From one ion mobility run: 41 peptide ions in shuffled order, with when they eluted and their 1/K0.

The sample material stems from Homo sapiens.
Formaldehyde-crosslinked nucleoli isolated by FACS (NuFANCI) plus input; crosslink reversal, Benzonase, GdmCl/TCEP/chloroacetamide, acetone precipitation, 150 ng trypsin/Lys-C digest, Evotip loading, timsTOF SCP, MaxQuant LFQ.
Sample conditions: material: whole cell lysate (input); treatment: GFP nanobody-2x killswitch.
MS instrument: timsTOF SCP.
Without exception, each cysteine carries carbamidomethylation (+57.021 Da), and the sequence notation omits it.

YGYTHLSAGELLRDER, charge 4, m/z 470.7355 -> 1/K0 0.821, RT 31.6 min
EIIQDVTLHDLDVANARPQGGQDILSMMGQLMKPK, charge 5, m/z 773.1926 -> 1/K0 1.033, RT 58.8 min
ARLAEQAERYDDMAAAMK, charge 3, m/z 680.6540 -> 1/K0 0.894, RT 28.3 min
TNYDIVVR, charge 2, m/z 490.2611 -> 1/K0 0.822, RT 25.7 min
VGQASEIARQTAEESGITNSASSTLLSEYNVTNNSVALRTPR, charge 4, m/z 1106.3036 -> 1/K0 1.209, RT 44.0 min
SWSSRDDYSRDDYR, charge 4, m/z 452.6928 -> 1/K0 0.763, RT 15.7 min
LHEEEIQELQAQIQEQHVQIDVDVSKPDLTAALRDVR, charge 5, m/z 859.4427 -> 1/K0 1.059, RT 49.3 min
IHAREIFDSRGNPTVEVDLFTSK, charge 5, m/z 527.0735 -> 1/K0 0.841, RT 40.0 min
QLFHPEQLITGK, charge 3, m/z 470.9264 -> 1/K0 0.804, RT 36.4 min
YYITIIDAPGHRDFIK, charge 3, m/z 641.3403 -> 1/K0 0.886, RT 39.1 min
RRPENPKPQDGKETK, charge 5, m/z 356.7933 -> 1/K0 0.693, RT 10.2 min
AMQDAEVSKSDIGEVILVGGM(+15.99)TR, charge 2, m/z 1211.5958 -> 1/K0 1.352, RT 44.1 min
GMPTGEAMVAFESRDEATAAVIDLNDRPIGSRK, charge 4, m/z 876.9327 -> 1/K0 1.077, RT 43.8 min
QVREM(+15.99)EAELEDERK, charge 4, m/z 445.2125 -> 1/K0 0.757, RT 19.4 min
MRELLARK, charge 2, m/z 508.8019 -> 1/K0 0.862, RT 13.7 min
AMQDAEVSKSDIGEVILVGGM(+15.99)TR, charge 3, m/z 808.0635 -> 1/K0 1.062, RT 44.1 min
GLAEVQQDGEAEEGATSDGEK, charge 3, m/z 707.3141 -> 1/K0 0.950, RT 20.3 min
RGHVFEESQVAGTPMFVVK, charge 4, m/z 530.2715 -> 1/K0 0.859, RT 35.7 min
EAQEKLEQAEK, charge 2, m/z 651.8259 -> 1/K0 0.968, RT 11.5 min
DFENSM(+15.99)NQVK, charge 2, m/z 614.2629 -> 1/K0 0.891, RT 22.5 min
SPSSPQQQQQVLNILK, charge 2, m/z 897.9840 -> 1/K0 1.112, RT 38.1 min
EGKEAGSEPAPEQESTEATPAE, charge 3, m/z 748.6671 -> 1/K0 0.940, RT 30.7 min
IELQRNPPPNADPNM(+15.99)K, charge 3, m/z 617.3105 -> 1/K0 0.830, RT 20.9 min
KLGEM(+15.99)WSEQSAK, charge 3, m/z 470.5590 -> 1/K0 0.745, RT 22.3 min
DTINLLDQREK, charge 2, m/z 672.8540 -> 1/K0 0.995, RT 28.0 min
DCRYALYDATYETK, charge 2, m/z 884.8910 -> 1/K0 1.086, RT 28.5 min
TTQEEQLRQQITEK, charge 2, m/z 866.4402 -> 1/K0 1.096, RT 20.3 min
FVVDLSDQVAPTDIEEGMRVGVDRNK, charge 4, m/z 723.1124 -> 1/K0 0.947, RT 44.9 min
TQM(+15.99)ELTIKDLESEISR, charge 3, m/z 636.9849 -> 1/K0 0.898, RT 39.9 min
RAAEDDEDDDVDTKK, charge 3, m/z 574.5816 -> 1/K0 0.854, RT 10.8 min
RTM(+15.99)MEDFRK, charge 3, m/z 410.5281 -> 1/K0 0.704, RT 16.7 min
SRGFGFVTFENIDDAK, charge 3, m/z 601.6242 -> 1/K0 0.784, RT 42.7 min
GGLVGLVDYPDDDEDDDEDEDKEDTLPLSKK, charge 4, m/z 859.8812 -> 1/K0 1.030, RT 41.3 min
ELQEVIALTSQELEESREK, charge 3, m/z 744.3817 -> 1/K0 0.990, RT 46.8 min
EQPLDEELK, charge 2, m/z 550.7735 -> 1/K0 0.881, RT 23.3 min
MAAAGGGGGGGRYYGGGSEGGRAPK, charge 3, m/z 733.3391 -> 1/K0 1.029, RT 12.8 min
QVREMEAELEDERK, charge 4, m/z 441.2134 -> 1/K0 0.753, RT 19.4 min
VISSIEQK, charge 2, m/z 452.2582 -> 1/K0 0.790, RT 15.0 min
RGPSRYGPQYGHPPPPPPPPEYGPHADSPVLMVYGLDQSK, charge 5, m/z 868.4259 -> 1/K0 1.101, RT 39.4 min
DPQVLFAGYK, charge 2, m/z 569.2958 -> 1/K0 0.904, RT 36.1 min
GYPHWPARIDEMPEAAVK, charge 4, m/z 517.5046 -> 1/K0 0.844, RT 36.7 min